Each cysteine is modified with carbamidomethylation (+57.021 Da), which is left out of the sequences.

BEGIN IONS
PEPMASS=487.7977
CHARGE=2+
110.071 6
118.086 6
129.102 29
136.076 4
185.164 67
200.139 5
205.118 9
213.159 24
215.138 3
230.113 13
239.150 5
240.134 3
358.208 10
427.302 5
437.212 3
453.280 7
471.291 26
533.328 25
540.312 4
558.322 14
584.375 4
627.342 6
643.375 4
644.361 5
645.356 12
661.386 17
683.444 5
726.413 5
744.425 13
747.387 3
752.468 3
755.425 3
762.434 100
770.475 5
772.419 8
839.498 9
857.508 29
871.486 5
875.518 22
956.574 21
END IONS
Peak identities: 118.086 [y1]; 185.164 [a2]; 205.118 [y2]; 213.159 [b2]; 215.138 [internal-LT]; 230.113 [internal-TQ]; 358.208 [internal-TQK]; 471.291 [internal-LTQK]; 533.328 [y5]; 643.375 [y6-H2O]; 644.361 [y6-NH3]; 661.386 [y6]; 683.444 [b6]; 744.425 [y7-H2O]; 752.468 [b7-H2O]; 762.434 [y7]; 770.475 [b7]; 839.498 [b8-H2O]; 857.508 [b8]; 875.518 [y8]
Call: VLTQKLSSV
Confidence: 99%
Modified residues: none; Precursor mass error: +0.1 ppm; Measured neutral mass: 973.581 Da; Order taken from the database: K5-L6

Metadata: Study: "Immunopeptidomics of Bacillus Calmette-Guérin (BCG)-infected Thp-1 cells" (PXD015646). Recorded for this sample: organism: Homo sapiens infected with Mycobacterium bovis BCG; strain: THP-1; material: macrophage-like cells (PMA-differentiated); treatment: infection with BCG-GFP; extract: HLA class I-bound peptides (W6/32 immunoprecipitation); fraction: pooled even HPLC fractions. Digestion enzyme: none used. Source instrument: Orbitrap Fusion Lumos.